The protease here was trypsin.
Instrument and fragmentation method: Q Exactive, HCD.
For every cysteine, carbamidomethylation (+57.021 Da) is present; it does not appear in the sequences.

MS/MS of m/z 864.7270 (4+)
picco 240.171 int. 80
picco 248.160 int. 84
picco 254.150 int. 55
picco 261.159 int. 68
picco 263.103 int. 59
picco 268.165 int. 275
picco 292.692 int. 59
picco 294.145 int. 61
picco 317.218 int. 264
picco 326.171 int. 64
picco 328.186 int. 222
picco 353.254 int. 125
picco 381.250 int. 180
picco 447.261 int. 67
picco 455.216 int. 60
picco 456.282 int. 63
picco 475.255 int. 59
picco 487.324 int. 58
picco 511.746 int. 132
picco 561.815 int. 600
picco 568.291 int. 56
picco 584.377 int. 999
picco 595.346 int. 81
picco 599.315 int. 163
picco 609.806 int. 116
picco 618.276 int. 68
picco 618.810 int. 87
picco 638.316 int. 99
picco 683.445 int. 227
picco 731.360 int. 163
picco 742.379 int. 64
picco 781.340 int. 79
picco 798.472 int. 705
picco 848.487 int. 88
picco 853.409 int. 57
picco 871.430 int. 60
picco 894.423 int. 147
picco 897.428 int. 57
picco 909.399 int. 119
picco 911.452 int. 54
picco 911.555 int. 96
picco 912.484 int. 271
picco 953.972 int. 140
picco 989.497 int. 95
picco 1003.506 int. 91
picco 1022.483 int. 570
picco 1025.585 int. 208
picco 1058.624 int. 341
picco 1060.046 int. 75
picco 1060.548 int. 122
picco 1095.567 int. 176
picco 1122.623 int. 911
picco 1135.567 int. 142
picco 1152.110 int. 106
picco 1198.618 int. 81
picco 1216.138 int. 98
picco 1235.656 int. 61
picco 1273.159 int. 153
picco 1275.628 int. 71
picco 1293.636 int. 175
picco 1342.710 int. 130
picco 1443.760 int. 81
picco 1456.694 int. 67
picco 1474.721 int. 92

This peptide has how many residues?
The peptide has 31 residues.

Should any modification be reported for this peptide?
No, there is none to report.

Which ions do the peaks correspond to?
int. VPG = 254.150; int. PGI = 268.165; y6^2 = 292.692; y3 = 317.218; b3 = 328.186; int. PGII = 381.250; a4 = 447.261; y9^2 = 456.282; b4 = 475.255; y5 = 487.324; y6 = 584.377; y7 = 683.445; y8 = 798.472; y9 = 911.555; b16^2 = 953.972; b17^2 = 1003.506; b18^2 = 1060.046; b18^2 isotope = 1060.548; b19^2 = 1095.567; b20^2 = 1152.110; b10 = 1198.618; b21^2 = 1216.138; b22^2 = 1273.159; b12 = 1474.721

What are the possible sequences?
IVDFFGYKLDFEPTPHVLALQNIDVPGIIGK
Match confidence: 0.99